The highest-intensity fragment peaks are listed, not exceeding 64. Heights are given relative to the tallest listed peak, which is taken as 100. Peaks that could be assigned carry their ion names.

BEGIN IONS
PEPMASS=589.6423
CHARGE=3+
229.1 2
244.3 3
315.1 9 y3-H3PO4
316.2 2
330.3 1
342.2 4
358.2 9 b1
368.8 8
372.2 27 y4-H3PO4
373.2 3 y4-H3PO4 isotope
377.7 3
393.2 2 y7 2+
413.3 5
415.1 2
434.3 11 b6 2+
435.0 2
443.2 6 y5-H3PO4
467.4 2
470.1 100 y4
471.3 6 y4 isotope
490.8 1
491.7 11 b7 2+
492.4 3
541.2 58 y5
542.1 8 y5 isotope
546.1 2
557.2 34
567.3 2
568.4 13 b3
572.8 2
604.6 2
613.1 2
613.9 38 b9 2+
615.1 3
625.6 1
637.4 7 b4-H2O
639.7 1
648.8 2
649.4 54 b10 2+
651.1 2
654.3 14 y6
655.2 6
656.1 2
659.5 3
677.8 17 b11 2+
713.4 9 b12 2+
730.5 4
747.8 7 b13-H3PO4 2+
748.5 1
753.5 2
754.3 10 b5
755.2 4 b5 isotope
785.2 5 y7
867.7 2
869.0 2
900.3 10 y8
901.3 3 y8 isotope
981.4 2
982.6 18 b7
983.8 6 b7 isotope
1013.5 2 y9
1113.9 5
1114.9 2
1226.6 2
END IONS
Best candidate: (+229.16)-QPISVLDMLAGAS(+79.97)R - high
Mods: a TMT 6/10/11-plex tag on the N-terminus and phosphorylation on S13; Molecular formula: C70[13C]4H129N19[15N]O25PS; Precursor mass error: +2.8 ppm; Matched intensity: 79%; Source protein: Trailer hitch, isoform H (tral, M9PF20); Organism: Drosophila melanogaster; Observed mass: 1765.905 Da

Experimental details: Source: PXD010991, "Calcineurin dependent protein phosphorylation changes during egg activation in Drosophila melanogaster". This sample is of Drosophila melanogaster origin. Experimental condition: material: mature oocytes and activated unfertilized eggs (mixed in TMT set); extract: global proteome (high-pH reversed-phase fractions combined); mixed conditions: control and calcineurin-perturbed germline, oocyte and activated egg. Proteolysis: trypsin. The mass spectrometer was Orbitrap Fusion. MS2 resolution: low (0.5 m/z tolerance).